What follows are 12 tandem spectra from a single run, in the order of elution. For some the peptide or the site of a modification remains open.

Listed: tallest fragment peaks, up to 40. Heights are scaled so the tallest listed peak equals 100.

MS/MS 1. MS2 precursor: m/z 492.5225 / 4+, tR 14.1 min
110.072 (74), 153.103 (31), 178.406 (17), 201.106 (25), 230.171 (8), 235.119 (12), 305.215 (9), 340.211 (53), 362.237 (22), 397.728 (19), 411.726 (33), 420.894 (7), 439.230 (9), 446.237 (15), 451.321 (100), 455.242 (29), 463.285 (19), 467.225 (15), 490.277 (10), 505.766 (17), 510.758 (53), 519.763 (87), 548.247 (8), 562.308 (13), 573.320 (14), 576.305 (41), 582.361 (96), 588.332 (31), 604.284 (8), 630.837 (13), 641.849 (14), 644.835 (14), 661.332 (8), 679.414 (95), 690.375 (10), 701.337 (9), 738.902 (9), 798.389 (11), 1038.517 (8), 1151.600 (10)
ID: (tmtpro)-GEPPHSELHPMK(tmtpro) - confident
Peak labels:
ion	m/z
imm. H	110.072
internal PH	235.119
intact tag	305.215
y3^2	340.211
b1	362.237
b5^2	411.726
b6-H2O^2	446.237
y1	451.321
b6^2	455.242
a2	463.285
internal HSEL	467.225
b7-H2O^2	510.758
b7^2	519.763
internal PPHSE	548.247
y7^2	573.320
b8^2	576.305
y2	582.361
b3	588.332
y8^2	641.849
b9^2	644.835
internal PPHSEL	661.332
y3	679.414
y9^2	690.375
internal PHSELH	701.337
y10^2	738.902
b7	1038.517
b8	1151.600

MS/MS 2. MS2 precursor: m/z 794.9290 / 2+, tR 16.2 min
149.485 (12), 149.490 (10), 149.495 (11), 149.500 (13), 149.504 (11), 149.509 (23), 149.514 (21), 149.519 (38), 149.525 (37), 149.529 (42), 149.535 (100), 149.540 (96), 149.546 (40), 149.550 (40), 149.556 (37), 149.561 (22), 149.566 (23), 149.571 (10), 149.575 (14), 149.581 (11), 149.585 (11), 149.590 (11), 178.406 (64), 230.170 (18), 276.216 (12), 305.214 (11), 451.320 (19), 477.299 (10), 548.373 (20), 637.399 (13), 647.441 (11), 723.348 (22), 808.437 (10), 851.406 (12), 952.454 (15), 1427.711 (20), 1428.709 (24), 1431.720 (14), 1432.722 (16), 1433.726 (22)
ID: (tmtpro)-SSEDQTWK(tmtpro) - fairly confident
Peak labels:
ion	m/z
intact tag	305.214
y1	451.320
y2	637.399
b4	723.348
b5	851.406
b6	952.454

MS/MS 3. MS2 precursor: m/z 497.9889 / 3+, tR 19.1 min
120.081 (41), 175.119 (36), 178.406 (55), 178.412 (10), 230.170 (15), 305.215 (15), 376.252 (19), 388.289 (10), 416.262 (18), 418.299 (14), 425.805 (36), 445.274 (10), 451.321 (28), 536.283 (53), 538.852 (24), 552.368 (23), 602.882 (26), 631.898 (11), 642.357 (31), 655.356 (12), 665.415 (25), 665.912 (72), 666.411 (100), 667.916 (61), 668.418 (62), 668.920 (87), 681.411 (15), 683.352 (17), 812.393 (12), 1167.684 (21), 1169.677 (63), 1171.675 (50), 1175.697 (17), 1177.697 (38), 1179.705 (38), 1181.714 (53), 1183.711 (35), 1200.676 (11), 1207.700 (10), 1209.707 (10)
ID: (tmtpro)-LK(tmtpro)PEQIR - fairly confident
Peak labels:
ion	m/z
y1	175.119
intact tag	305.215
y3	416.262
b1	418.299
b2^2	425.805
b4^2	538.852
b5^2	602.882
y5	642.357

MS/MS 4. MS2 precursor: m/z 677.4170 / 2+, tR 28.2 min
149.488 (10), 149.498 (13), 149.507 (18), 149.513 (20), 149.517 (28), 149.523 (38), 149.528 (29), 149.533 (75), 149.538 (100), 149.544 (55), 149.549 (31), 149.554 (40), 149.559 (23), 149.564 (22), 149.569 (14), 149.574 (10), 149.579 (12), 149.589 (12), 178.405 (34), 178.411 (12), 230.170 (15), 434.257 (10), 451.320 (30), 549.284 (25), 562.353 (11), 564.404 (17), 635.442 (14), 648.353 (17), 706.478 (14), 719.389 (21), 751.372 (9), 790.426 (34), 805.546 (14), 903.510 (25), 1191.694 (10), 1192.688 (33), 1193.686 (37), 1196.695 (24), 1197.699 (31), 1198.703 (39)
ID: (tmtpro)-EDVAALK(tmtpro) - confident
Peak labels:
ion	m/z
b1	434.257
y1	451.320
b2	549.284
y2	564.404
y3	635.442
b3	648.353
y4	706.478
b4	719.389
b5	790.426
y5	805.546
b6	903.510

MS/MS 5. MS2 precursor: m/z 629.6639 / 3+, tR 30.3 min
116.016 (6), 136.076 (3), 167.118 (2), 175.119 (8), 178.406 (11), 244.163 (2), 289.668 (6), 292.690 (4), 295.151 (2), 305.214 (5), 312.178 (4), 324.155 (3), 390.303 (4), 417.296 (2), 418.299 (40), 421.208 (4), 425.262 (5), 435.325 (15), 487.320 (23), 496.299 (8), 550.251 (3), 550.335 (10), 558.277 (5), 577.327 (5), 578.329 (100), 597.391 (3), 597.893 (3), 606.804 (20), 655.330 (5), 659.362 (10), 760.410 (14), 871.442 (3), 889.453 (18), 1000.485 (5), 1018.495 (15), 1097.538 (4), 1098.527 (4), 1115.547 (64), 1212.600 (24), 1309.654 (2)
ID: (tmtpro)-LC(cam)PPPEETYALHR - confident
Peak labels:
ion	m/z
imm. Y	136.076
y1	175.119
y2-NH3	295.151
intact tag	305.214
y2	312.178
internal PPE	324.155
a1	390.303
b1	418.299
internal PPPE	421.208
y3	425.262
y4	496.299
internal PPPEE	550.251
a2	550.335
y9^2	558.277
b2	578.329
y10^2	606.804
y11^2	655.330
y5	659.362
y6	760.410
y7-H2O	871.442
y7	889.453
y8-H2O	1000.485
y8	1018.495
y9-H2O	1097.538
y9-NH3	1098.527
y9	1115.547
y10	1212.600
y11	1309.654

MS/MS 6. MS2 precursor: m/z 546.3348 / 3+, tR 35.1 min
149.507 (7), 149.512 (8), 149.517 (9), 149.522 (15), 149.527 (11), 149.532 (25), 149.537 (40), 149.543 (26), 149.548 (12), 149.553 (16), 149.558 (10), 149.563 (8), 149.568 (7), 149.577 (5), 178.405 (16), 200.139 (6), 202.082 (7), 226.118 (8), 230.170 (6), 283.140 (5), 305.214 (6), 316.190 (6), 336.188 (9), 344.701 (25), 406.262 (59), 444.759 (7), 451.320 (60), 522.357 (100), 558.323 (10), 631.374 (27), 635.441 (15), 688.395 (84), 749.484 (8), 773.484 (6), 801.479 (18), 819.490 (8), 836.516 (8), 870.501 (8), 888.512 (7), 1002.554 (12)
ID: (tmtpro)-TPQGLSNLAK(tmtpro) - confident
Peak labels:
ion	m/z
internal SN	202.082
internal PQ	226.118
internal PQG	283.140
intact tag	305.214
b1	406.262
y1	451.320
y2	522.357
b3	631.374
y3	635.441
b4	688.395
y4	749.484
a5	773.484
b5	801.479
y5-NH3	819.490
y5	836.516
b6-H2O	870.501
b6	888.512
b7	1002.554

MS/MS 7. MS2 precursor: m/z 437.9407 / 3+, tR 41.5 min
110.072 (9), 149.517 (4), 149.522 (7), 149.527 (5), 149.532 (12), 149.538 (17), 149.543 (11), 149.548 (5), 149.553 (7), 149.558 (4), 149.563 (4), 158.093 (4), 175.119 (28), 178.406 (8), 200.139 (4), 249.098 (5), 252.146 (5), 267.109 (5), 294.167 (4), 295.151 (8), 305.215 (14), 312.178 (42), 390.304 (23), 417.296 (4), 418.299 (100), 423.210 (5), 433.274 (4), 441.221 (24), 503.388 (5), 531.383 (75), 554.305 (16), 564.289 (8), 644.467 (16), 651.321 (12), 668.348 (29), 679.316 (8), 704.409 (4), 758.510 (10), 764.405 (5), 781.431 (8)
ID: (tmtpro)-ILLNIEHR - confident
Peak labels:
ion	m/z
imm. H	110.072
y1-NH3	158.093
y1	175.119
internal EH-H2O	249.098
internal EH	267.109
y2-H2O	294.167
y2-NH3	295.151
intact tag	305.215
y2	312.178
a1	390.304
b1	418.299
y3-H2O	423.210
y3	441.221
a2	503.388
b2	531.383
y4	554.305
b3	644.467
y5-NH3	651.321
y5	668.348
b4	758.510
y6-NH3	764.405
y6	781.431

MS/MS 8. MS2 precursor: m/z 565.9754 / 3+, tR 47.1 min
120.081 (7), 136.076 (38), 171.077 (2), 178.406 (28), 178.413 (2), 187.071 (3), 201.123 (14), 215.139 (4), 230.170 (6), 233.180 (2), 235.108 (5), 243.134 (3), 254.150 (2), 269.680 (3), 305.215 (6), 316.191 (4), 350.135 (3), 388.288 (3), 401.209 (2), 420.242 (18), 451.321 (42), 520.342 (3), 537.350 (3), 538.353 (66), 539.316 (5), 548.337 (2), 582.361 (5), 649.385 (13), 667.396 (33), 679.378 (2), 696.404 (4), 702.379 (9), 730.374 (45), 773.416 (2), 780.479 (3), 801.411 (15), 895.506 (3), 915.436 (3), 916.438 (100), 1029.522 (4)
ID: (tmtpro)-DFYADLESK(tmtpro) - confident
Peak labels:
ion	m/z
imm. F	120.081
imm. Y	136.076
internal AD	187.071
internal LE-CO	215.139
internal YA	235.108
internal LE	243.134
y2^2	269.680
intact tag	305.215
internal YAD	350.135
b1	420.242
y1	451.321
y2-H2O	520.342
y2	538.353
a2	539.316
y3-H2O	649.385
y3	667.396
a3	702.379
b3	730.374
a4	773.416
y4	780.479
b4	801.411
y5	895.506
b5	916.438
b6	1029.522

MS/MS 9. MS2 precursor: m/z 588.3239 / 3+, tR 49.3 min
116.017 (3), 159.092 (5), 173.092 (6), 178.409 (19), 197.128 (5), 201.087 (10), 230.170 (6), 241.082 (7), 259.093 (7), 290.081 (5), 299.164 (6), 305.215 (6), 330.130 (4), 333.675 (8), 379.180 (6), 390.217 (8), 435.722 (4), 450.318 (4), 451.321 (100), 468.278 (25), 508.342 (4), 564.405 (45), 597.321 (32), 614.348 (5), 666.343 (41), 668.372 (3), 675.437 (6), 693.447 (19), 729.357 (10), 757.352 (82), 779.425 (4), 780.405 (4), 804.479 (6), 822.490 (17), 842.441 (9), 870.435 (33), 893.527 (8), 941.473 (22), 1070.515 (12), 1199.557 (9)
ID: (tmtpro)-YEC(cam)LAEEIK(tmtpro) - confident
Peak labels:
ion	m/z
internal AE-CO	173.092
internal AE	201.087
internal EE-H2O	241.082
internal EE	259.093
internal EC(cam)	290.081
intact tag	305.215
internal AEE	330.130
y1	451.321
b1	468.278
y2	564.405
b2	597.321
y3-H2O	675.437
y3	693.447
a3	729.357
b3	757.352
y4-H2O	804.479
y4	822.490
a4	842.441
b4	870.435
y5	893.527
b5	941.473
b6	1070.515
b7	1199.557

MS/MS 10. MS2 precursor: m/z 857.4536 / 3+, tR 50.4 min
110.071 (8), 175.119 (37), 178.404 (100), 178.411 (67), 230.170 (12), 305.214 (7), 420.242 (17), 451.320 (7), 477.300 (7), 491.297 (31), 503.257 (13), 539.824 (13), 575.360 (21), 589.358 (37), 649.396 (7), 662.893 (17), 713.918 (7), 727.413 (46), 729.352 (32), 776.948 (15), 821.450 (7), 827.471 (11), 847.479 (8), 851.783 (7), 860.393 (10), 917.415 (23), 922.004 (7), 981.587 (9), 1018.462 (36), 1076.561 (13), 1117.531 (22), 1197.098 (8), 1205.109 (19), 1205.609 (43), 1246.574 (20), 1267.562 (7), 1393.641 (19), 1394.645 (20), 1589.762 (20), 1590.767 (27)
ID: (tmtpro)-DK(tmtpro)EPVFEVTGMPENVDR - confident
Peak labels:
ion	m/z
y1	175.119
intact tag	305.214
b1	420.242
b3^2	491.297
y4	503.257
b4^2	539.824
b5^2	589.358
b6^2	662.893
b7^2	727.413
y6	729.352
b8^2	776.948
b9^2	827.471
parent-NH3^3	851.783
y7	860.393
y8	917.415
b3	981.587
y9	1018.462
y10	1117.531
y11	1246.574
y12	1393.641
y12 13C	1394.645
y14	1589.762
y14 13C	1590.767

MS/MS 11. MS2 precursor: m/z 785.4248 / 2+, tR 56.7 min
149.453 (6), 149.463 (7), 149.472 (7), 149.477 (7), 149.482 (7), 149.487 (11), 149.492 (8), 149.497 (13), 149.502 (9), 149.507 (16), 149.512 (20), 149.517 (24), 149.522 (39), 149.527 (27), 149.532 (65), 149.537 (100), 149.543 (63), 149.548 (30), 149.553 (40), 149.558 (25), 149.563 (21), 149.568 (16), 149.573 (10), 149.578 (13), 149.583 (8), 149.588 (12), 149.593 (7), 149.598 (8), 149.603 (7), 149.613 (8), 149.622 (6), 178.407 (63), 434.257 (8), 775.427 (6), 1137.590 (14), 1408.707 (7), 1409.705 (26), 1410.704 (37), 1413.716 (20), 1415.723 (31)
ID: (tmtpro)-EAAQAIFASMAR - tentative
Peak labels:
ion	m/z
b1	434.257
b5	775.427

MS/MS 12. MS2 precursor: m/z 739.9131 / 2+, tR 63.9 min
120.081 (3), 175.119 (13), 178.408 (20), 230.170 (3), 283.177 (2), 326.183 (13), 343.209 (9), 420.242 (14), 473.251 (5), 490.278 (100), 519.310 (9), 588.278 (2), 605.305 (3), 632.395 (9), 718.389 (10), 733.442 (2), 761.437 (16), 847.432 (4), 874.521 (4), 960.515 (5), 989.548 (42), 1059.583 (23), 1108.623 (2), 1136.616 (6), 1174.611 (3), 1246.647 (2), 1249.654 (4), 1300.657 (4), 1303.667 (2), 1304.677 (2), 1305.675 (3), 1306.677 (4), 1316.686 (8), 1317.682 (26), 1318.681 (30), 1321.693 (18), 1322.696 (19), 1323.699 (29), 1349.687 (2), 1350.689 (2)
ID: (tmtpro)-DVLEIDFPAR - confident
Peak labels:
ion	m/z
imm. F	120.081
y1	175.119
y3-NH3	326.183
y3	343.209
b1	420.242
y4-NH3	473.251
y4	490.278
b2	519.310
y5-NH3	588.278
y5	605.305
b3	632.395
y6	718.389
a4	733.442
b4	761.437
y7	847.432
b5	874.521
y8	960.515
b6	989.548
y9	1059.583
a7	1108.623
b7	1136.616

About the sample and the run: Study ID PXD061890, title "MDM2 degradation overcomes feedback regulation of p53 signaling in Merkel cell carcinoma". This one is from Homo sapiens. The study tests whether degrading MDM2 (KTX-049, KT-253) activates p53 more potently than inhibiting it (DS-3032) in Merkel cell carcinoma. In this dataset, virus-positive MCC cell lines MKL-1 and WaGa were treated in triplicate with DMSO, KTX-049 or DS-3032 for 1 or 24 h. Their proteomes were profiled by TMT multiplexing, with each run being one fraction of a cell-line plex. Digestion of the proteins employed trypsin. Instrument: Orbitrap Fusion Lumos, HCD.